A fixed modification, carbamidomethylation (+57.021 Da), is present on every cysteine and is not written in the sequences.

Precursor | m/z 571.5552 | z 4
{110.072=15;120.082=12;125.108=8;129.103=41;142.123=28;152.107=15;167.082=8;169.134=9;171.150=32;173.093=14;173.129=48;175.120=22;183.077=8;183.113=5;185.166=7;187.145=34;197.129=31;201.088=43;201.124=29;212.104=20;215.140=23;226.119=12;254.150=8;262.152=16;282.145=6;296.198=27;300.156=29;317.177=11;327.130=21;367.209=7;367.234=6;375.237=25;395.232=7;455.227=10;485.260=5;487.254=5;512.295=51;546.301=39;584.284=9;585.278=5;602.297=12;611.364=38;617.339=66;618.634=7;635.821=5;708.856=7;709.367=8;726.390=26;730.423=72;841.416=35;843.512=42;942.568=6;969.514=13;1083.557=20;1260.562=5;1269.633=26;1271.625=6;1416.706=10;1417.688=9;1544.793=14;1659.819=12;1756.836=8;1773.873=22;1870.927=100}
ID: LTVVPNDKFWNKDDVHLSR
Match confidence: 0.99
Chemical formula: C103H159N29O30
Calculated mass: 2282.1808 Da
Precursor mass error: +4.8 ppm
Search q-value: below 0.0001
Measured neutral mass: 2282.192 Da
Stretches of unproven order: L1-T2
Peaks accounted for: y15 (1870.927), y4 (512.295), int. TV-CO (173.129), y5 (611.364), y7 (841.416), a2 (187.145), b2-H2O (197.129), int. TV (201.124), b3-H2O (296.198), y6 (726.390), y10 (1269.633), y3 (375.237), b2 (215.140), y1 (175.120), y14 (1773.873), int. PND (327.130), y9 (1083.557), int. PN (212.104), y2 (262.152), immonium H (110.072), y12 (1544.793), y8 (969.514), int. PNDKF (602.297), immonium F (120.082), y13 (1659.819), y11 (1416.706), int. PNDK (455.227), y6-NH3 (709.367), y14-NH3 (1756.836), y11^2+ (708.856), y8^2+ (485.260), int. TV-H2O (183.113)
Looks chimeric with: EAVILAGGLGSR (2+, m/z 571.83): b2 (201.088), b3 (300.156), y6 (546.301), y7 (617.339), y8 (730.423), y9 (843.512)

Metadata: Sample details: material: cell pellet. Cleavage enzyme: trypsin. Analysis was carried out on Q Exactive.